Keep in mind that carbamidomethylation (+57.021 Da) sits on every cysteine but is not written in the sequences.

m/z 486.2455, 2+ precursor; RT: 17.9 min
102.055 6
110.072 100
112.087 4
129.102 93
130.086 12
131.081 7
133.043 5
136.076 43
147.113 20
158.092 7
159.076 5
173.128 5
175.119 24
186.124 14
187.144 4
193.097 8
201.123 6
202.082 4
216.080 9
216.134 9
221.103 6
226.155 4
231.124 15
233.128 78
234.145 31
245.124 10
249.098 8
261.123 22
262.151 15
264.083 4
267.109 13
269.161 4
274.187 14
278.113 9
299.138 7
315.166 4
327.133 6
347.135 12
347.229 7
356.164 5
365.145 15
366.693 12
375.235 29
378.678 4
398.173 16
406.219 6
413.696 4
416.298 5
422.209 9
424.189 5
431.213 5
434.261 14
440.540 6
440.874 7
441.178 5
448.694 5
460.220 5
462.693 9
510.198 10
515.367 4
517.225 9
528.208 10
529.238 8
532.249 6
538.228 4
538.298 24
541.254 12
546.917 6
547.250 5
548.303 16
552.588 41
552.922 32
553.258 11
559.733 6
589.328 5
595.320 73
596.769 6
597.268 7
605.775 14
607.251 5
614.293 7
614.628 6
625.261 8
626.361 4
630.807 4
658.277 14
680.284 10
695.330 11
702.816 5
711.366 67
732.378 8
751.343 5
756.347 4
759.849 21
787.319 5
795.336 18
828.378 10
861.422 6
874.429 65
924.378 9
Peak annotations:
129.102 → y(1)-18
130.086 → y(1)-17
136.076 → imm. Y
147.113 → y(1)
216.134 → y(2)-18
233.128 → a(2)
234.145 → y(2)
261.123 → b(2)
315.166 → internal-NSI
347.135 → internal-YNS-18
347.229 → y(3)
365.145 → internal-YNS
424.189 → b(3)
434.261 → y(4)
441.178 → internal-YYN
528.208 → internal-YYNS
538.228 → b(4)
548.303 → y(5)
597.268 → a(5)
607.251 → b(5)-18
625.261 → b(5)
711.366 → y(6)
874.429 → y(7)
Possible peptides:
* PYYNSISK - firm
Calculated monoisotopic mass: 970.4760 Da | Error: +0.5 ppm | Intensity explained: 39% | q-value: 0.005 | Protein match: Phosphoglycerate mutase 2 (PGAM2, P15259)

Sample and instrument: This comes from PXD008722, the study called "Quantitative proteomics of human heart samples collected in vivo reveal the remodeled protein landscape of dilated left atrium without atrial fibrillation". The sample under study is from Homo sapiens. The sample: material: right atrium biopsy; clinical group: mitral valve regurgitation; fraction: 7. Enzyme used for proteolysis: trypsin. MS/MS on Q Exactive, fragmentation by HCD.